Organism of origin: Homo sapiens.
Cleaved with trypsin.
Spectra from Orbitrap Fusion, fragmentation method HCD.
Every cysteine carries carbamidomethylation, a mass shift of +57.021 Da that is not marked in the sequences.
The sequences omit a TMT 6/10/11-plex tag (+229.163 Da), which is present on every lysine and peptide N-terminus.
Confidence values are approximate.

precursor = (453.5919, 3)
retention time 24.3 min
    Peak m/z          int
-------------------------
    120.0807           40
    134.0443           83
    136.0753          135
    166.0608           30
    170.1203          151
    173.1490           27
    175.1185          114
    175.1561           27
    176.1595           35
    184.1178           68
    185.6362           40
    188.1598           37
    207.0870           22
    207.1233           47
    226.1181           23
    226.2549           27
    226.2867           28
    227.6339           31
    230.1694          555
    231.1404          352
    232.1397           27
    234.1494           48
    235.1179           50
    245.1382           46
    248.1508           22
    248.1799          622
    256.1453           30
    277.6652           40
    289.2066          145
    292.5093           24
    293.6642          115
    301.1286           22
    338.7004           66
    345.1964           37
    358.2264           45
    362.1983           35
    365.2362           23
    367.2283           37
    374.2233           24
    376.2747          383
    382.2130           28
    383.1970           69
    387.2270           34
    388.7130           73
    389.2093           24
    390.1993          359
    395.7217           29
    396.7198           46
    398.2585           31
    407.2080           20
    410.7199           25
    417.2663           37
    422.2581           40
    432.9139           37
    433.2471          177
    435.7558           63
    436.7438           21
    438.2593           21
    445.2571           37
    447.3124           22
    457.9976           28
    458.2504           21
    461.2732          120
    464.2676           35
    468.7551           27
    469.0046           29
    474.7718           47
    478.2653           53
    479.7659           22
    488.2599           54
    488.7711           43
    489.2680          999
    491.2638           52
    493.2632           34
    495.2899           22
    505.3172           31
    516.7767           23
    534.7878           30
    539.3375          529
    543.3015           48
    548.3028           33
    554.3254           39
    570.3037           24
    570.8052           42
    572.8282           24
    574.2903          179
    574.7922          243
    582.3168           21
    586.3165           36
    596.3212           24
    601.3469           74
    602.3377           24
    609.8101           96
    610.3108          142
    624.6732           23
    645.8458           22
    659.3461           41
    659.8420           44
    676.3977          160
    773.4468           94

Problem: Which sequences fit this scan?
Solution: CVPPHYK (0.99)

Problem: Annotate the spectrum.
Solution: Imm-Y (136.0753) | whole tag (230.1694) | y3++ (338.7004) | y1+ (376.2747) | y4++ (387.2270) | b1+ (390.1993) | b5++ (410.7199) | y5++ (435.7558) | a2+ (461.2732) | b2+ (489.2680) | y2+ (539.3375) | b3+ (586.3165) | y3+ (676.3977) | y4+ (773.4468)

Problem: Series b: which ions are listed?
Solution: b1, b2, b3 and b5.